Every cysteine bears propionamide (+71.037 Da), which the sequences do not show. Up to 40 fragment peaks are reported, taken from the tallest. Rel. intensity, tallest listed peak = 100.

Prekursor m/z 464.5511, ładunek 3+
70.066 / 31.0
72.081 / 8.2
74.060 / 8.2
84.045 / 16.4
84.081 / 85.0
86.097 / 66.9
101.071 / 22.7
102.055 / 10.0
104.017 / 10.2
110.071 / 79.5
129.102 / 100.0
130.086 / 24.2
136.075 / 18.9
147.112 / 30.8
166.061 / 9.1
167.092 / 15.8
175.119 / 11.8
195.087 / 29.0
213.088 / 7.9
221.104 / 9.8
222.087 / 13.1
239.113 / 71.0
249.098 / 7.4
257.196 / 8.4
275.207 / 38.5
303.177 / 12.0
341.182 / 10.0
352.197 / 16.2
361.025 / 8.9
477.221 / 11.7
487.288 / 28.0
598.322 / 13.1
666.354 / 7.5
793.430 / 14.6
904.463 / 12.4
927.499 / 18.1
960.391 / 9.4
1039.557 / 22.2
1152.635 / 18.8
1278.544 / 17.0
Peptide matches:
1. LKEHEDYCGAR, probability 80%
2. VPTM(+15.99)QTPGSCGAR, probability 10%
More than one sequence is compatible with the scan.
Precursor neutral mass: 1390.631 Da
Explained peaks, taking the likeliest candidate:
- 175.119: y_1
- 303.177: y_3
- 477.221: y_4
- 239.113: y_4^2+
- 1278.544: y_10
- 84.045: imm. E-H2O
- 84.081: imm. K-NH3
- 86.097: imm. L/I
- 102.055: imm. E
- 110.071: imm. H
- 136.075: imm. Y
Apparently also in the isolation window: THLSLSHQPDKK/3 at m/z 464.25, with y_1 147.112, y_2 275.207, b_3 352.197, y_4 487.288, b_8 904.463, y_10 1152.635

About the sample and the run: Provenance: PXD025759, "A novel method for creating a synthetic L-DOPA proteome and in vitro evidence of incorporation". The sample under study is from Homo sapiens. Conditions of this sample: strain: SH-SY5Y; material: cell lysate tryptic digest (pooled, untreated cells); treatment: none (unconverted control digest); dose: none. Digestion protease: trypsin. Mass spectrometer: Q Exactive.